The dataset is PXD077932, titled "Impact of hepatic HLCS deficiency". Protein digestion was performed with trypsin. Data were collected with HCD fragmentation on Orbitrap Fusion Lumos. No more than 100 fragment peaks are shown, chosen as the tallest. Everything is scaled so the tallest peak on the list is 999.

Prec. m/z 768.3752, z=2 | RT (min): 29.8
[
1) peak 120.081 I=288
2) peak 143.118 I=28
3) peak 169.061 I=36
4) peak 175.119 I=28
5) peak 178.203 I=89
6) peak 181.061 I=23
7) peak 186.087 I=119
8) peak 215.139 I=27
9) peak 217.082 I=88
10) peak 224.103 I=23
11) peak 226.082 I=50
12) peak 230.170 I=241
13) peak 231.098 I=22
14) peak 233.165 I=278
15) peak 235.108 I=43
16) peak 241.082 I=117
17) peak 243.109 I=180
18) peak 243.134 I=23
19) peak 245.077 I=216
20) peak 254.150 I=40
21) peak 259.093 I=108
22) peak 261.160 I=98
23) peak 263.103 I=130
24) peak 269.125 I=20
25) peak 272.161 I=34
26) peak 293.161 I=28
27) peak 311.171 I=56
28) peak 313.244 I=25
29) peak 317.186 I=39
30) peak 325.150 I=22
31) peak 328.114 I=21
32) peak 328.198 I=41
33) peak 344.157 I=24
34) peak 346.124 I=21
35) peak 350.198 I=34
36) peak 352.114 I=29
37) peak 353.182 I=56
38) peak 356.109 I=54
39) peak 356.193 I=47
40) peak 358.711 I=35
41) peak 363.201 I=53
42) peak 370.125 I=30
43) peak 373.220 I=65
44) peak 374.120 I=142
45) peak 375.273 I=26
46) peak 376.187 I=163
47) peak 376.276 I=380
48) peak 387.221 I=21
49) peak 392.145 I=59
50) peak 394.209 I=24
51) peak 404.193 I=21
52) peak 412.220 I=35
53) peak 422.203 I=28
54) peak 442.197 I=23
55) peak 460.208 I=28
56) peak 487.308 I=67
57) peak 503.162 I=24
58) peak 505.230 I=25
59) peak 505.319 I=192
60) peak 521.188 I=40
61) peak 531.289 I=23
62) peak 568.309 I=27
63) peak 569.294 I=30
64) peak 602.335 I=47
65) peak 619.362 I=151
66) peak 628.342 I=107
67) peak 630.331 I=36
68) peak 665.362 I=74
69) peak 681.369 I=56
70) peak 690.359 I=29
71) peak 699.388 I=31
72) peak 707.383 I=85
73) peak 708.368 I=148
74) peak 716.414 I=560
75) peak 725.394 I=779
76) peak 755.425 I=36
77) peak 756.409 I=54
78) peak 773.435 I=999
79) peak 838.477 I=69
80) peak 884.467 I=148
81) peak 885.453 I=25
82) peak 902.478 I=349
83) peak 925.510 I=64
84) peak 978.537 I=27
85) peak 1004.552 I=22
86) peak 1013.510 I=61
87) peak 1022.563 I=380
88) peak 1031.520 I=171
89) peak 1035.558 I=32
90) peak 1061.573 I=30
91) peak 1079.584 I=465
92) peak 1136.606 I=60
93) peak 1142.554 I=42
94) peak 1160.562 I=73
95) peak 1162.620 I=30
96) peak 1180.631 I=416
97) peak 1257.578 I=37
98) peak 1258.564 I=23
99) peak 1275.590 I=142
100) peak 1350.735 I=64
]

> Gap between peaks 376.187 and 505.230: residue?
The difference is 129.043, which corresponds to glutamate (E), residue mass 129.043.

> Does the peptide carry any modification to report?
Yes, a TMT 6/10/11-plex tag on K11.

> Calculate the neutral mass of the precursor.
M = (m/z − 1.00728) × 2 = 1534.736 Da.

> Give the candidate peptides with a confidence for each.
LFDEEEGPNEK(+229.16)
Confidence: confident, 99%

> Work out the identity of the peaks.
y5 at 773.435 | y4 at 716.414 | y1 at 376.276 | y6 at 902.478 | imm. F at 120.081 | a2 at 233.165 | whole tag at 230.170 | internal DE at 245.077 | y2 at 505.319 | y7 at 1031.520 | b3 at 376.187 | y3 at 619.362 | y6-H2O at 884.467 | y9 at 1275.590 | internal DEE at 374.120 | internal FD at 263.103 | internal EE-H2O at 241.082 | internal EE at 259.093 | b2 at 261.160 | internal DE-CO at 217.082 | y8 at 1160.562 | y2-H2O at 487.308 | y7-H2O at 1013.510 | internal FDE at 392.145 | internal DEE-H2O at 356.109 | y5-NH3 at 756.409 | y3-NH3 at 602.335 | internal FD-CO at 235.108 | y8-H2O at 1142.554 | internal FDEE at 521.188 | y9-H2O at 1257.578 | y5-H2O at 755.425 | y4-NH3 at 699.388 | b4 at 505.230 | y6-NH3 at 885.453 | internal DEEE at 503.162 | y9-NH3 at 1258.564 | internal EE-CO at 231.098 | y5++ at 387.221 | internal GPN at 269.125

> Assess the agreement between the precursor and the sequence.
Error in ppm: +0.3 (calculated m/z 768.3750).

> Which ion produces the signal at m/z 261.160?
m/z 261.160 is labelled b2, which refers to the first 2 residues (LF), charge 1+.

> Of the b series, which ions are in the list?
b2, b3 and b4.

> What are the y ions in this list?
y1, y2, y3, y4, y5, y6, y7, y8 and y9.